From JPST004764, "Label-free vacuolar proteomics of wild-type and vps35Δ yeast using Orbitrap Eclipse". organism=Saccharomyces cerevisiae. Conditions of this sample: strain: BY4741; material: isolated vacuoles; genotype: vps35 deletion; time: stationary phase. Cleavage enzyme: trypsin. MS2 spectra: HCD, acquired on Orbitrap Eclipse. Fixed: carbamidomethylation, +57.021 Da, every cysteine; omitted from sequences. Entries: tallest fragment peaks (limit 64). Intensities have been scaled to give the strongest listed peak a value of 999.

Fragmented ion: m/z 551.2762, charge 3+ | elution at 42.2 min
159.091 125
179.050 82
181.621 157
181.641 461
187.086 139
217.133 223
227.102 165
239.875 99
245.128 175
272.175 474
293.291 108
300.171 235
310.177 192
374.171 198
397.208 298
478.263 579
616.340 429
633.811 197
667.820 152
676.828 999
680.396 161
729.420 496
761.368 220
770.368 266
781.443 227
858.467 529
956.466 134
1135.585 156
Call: LWSMDTHTALVSYK
Estimated confidence: 0.90
Could also be: none found
Modifications: none; Formula: C75H114N18O22S; Calculated monoisotopic mass: 1650.8076 Da; Protein: SAGA complex/transcription factor TFIID complex subunit TAF5 (TAF5, P38129); Protein positions: 551-564; Species: Saccharomyces cerevisiae
Assignments:
Imm-W 159.091
a2 272.175
b2 300.171
y2 310.177
y3 397.208
y4-H2O 478.263
y12-H2O²⁺ 667.820
y12²⁺ 676.828
y6 680.396
y7 781.443